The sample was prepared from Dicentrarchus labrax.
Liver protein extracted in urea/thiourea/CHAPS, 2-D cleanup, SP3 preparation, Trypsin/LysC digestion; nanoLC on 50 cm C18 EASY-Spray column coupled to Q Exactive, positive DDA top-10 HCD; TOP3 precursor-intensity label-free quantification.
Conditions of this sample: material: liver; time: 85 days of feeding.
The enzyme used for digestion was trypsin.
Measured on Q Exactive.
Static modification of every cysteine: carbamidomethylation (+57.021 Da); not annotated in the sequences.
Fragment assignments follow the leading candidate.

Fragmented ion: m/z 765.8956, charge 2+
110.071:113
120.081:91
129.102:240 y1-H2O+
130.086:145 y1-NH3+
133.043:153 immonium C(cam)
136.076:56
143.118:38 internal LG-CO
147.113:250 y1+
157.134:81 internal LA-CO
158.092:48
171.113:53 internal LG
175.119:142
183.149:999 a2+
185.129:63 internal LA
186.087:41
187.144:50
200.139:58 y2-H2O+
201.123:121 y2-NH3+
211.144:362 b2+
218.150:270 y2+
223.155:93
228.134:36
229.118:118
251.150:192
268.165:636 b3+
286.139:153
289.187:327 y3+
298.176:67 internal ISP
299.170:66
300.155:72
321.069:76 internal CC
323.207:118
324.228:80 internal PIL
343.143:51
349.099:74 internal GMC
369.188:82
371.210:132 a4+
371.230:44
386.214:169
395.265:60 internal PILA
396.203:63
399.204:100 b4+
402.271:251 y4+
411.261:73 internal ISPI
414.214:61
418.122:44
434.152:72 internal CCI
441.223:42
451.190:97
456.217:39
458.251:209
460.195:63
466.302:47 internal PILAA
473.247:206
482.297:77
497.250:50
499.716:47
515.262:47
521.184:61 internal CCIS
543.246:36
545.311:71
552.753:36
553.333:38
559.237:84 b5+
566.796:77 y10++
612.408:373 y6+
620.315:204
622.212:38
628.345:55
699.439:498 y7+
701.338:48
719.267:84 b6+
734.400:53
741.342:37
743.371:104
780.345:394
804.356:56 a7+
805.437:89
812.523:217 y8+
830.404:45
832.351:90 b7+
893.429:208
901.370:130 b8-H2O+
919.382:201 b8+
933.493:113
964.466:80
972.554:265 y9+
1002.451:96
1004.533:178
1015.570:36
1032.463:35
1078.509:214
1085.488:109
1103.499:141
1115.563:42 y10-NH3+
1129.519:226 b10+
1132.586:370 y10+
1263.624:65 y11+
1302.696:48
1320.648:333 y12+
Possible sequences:
1) PLGMCCISPILAAK | very high, 99%
Molecular formula: C66H115N17O18S3
Matched intensity: 60%
From protein: Si:ch211-153b23.5 (A0A8C4EHH5)
Precursor neutral mass: 1529.777 Da
Order not fixed by the main ion series: P1-L2, P9-I10